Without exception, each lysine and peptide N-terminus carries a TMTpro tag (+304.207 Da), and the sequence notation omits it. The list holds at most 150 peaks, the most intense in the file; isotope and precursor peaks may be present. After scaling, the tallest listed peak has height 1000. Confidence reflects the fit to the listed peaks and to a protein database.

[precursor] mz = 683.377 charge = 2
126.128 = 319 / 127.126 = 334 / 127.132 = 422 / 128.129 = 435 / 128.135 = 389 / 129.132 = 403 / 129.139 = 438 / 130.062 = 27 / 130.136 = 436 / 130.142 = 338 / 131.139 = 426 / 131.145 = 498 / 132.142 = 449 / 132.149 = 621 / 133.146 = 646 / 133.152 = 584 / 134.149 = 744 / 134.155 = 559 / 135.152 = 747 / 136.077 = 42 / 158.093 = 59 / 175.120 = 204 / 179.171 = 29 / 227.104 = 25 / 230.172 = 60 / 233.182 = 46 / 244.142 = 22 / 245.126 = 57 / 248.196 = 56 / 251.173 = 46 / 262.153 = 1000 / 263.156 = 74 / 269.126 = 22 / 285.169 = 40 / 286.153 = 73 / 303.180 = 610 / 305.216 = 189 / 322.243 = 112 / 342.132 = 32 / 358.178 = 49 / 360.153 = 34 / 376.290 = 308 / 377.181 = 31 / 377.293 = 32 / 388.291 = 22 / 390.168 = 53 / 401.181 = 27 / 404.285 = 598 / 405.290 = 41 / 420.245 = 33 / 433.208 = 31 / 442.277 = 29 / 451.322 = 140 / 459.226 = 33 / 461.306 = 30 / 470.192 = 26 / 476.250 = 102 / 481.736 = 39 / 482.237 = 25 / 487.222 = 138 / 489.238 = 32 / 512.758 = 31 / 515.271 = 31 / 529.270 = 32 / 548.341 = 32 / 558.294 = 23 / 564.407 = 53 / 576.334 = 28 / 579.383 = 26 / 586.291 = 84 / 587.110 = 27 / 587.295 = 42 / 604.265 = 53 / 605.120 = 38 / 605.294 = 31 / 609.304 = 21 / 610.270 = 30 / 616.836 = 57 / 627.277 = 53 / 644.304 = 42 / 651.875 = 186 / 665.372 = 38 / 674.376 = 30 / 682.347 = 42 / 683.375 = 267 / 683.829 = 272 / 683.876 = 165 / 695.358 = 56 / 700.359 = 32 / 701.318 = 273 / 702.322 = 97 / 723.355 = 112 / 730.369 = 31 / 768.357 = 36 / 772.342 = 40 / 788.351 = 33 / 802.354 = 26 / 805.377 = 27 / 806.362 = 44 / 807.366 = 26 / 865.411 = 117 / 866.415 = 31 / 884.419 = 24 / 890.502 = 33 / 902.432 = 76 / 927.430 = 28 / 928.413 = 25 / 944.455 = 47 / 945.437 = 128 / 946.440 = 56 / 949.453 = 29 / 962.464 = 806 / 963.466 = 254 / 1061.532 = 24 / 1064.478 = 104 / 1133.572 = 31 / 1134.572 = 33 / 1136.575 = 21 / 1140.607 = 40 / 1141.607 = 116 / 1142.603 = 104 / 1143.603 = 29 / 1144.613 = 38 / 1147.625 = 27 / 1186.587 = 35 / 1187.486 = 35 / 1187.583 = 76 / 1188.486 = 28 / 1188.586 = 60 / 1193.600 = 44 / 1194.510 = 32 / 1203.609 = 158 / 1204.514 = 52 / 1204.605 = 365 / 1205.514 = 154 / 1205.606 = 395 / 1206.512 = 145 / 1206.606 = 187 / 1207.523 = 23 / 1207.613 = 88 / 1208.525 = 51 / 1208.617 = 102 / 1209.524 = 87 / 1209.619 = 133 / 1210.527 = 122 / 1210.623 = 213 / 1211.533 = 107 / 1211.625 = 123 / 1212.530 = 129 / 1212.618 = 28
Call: VPPYEVDSR, probability 99%
PTMs: only the fixed ones; Calculated monoisotopic mass: 1364.7261 Da; Intensity explained: 68%; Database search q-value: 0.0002; Precursor neutral mass: 1364.739 Da; Residues the ladder does not order: none
Matched peaks: reporter ion (126.128), reporter ion (127.126), reporter ion (127.132), reporter ion (128.129), reporter ion (128.135), reporter ion (129.132), reporter ion (129.139), reporter ion (130.136), reporter ion (130.142), reporter ion (131.139), reporter ion (131.145), reporter ion (132.142), reporter ion (132.149), reporter ion (133.146), reporter ion (133.152), reporter ion (134.149), reporter ion (134.155), reporter ion (135.152), immonium Y (136.077), y1-NH3 (158.093), y1 (175.120), y2-H2O (244.142), y2-NH3 (245.126), y2 (262.153), y2 M+1 (263.156), intact tag (305.216), int PPY (358.178), y3-NH3 (360.153), a1 (376.290), y3 (377.181), a1 M+1 (377.293), int PYE (390.168), b1 (404.285), b1 M+1 (405.290), y7(2+) (433.208), y4-NH3 (459.226), y4 (476.250), y8(2+) (481.736), y8(2+) M+1 (482.237), int PPYE (487.222), int PYEV (489.238), int PPYEV (586.291), int PPYEV M+1 (587.295), int PYEVD (604.265), y5 (605.294), p-H2O(2+) (674.376), p(2+) (683.375), p(2+) M+1 (683.876), int PPYEVD (701.318), int PPYEVD M+1 (702.322), y6 (768.357), y7 (865.411), y7 M+1 (866.415), b5 (890.502), y8-H2O (944.455), y8-NH3 (945.437), y8-NH3 M+1 (946.440), y8 (962.464), y8 M+1 (963.466)

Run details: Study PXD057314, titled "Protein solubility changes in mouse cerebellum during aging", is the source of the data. The sample under study is from Mus musculus. The sample: run type: fraction series; material: cerebellum; fraction: 54. The digest was prepared with trypsin. Measured on Orbitrap Exploris 480 (HCD).